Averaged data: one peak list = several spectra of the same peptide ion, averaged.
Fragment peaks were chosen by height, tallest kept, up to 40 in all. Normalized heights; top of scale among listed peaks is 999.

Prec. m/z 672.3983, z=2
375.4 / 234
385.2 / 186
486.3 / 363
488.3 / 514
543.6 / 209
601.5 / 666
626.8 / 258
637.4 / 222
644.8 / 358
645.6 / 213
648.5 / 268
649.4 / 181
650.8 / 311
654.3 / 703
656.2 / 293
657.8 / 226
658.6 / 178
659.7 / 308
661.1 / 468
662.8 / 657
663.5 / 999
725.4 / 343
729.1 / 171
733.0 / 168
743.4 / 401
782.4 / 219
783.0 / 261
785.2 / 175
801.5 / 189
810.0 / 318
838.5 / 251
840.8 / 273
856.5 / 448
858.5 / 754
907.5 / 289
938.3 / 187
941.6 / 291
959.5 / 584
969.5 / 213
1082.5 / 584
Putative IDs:
1. GLDVTGTVIILSR 99%
Mods: none | Calculated mass: 1342.7820 Da | Cleavages seen: 6 of 12 | Residues whose order the peaks leave open: G1-V4, T7-V8, L11-R13
Interpreted peaks: b4 (385.2), b5 (486.3), y4 (488.3), y5 (601.5), precursor-H2O^2 (663.5), b8-H2O (725.4), b8 (743.4), y7 (801.5), b9-H2O (838.5), b9 (856.5), y8 (858.5), y9-H2O or a10 (941.6), y9 (959.5), b10 (969.5)

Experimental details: Source species: Schizosaccharomyces pombe. MS2 fragmentation method: CID. Fragment masses are of low resolution, good to about 0.5 m/z.